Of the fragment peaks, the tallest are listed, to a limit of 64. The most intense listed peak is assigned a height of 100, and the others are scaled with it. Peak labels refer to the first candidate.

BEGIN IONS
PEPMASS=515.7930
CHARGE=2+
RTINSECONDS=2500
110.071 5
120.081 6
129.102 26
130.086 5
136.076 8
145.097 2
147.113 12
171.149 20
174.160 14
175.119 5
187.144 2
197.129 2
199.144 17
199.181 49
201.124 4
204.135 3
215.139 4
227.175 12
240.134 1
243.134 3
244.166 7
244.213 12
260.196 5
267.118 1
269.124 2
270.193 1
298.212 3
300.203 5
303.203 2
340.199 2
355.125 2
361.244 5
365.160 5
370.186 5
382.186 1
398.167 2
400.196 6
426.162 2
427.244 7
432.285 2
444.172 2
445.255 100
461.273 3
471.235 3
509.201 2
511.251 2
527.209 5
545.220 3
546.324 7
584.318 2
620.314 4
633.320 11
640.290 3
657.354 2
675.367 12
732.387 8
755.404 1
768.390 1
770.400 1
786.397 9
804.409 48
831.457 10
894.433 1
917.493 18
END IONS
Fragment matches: y1 +K at 147.11 | y2 +L at 260.20 | y3 +T at 361.24 | y4 +A at 432.29 | y5 +N at 546.32 | y6 +E at 675.37 | y7 +E at 804.41 | y8 +L at 917.49 | b2 +LL at 227.18 | y1-H2O at 129.10 | y1-NH3 at 130.09 | y6-H2O at 657.35 | y7-H2O at 786.40 | a2 at 199.18 | int(EENA) at 444.17
Match: LLEENATLK
ID confidence: 0.99
Mods: none; Elemental formula: C45H79N11O16; Calculated monoisotopic mass: 1029.5706 Da; Mass error: +0.8 ppm; Intensity explained: 40%; Cleavages seen: 8 of 8; Protein's organism: Entamoeba histolytica; Neutral mass: 1029.571 Da

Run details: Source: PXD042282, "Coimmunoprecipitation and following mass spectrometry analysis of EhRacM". The biological material was derived from Entamoeba histolytica HM-1:IMSS. Experimental condition: strain: HM-1:IMSS; material: trophozoites; genotype: HA-EhRacM overexpression; treatment: DSP crosslinking; medium: BIS medium; extract: anti-HA co-immunoprecipitation eluate. Protease used: trypsin. MS instrument: Orbitrap Fusion Lumos.